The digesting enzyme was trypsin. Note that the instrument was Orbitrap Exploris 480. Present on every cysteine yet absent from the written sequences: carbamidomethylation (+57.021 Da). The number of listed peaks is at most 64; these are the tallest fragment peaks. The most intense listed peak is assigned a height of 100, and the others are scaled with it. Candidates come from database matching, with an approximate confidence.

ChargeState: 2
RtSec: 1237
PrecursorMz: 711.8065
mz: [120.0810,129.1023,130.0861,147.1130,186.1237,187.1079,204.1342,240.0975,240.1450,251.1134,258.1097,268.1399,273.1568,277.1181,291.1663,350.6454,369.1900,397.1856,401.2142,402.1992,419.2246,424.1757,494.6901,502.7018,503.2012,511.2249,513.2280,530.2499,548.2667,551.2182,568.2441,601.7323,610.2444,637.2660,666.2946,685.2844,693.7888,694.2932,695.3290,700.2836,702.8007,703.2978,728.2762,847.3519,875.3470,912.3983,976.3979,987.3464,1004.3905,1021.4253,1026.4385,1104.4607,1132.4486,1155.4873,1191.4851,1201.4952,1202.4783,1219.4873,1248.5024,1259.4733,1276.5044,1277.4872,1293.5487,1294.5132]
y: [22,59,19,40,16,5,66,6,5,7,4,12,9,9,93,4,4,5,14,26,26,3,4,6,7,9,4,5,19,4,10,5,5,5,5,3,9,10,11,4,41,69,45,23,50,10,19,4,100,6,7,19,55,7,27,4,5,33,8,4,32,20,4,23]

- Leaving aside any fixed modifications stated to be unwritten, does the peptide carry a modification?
  Yes: cyclisation to pyroglutamate on the N-terminus.

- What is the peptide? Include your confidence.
  [-17.0265]-QRENGCFEQSGK
Match confidence: very high, 99%

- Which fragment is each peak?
  - 120.0810: imm(F)
- 129.1023: y1-H2O
- 130.0861: y1-NH3
- 147.1130: y1
- 186.1237: y2-H2O
- 187.1079: y2-NH3
- 204.1342: y2
- 240.0975: EQ-H2O internal
- 240.1450: a2
- 251.1134: b2-NH3
- 258.1097: EQ internal
- 268.1399: b2
- 273.1568: y3-H2O
- 277.1181: FE internal
- 291.1663: y3
- 369.1900: a3
- 397.1856: b3
- 401.2142: y4-H2O
- 402.1992: y4-NH3
- 419.2246: y4
- 502.7018: b8 2+
- 511.2249: b4
- 530.2499: y5-H2O
- 548.2667: y5
- 551.2182: b5-NH3
- 568.2441: b5
- 601.7323: b10-NH3 2+
- 610.2444: b10 2+
- 695.3290: y6
- 700.2836: a6
- 702.8007: prec-H2O 2+
- 703.2978: prec-NH3 2+
- 728.2762: b6
- 847.3519: a7
- 875.3470: b7
- 912.3983: y8
- 976.3979: a8
- 987.3464: b8-NH3
- 1004.3905: b8
- 1026.4385: y9
- 1104.4607: a9
- 1132.4486: b9
- 1155.4873: y10
- 1191.4851: a10
- 1219.4873: b10
- 1248.5024: a11
- 1259.4733: b11-NH3
- 1276.5044: b11
- 1293.5487: y11-H2O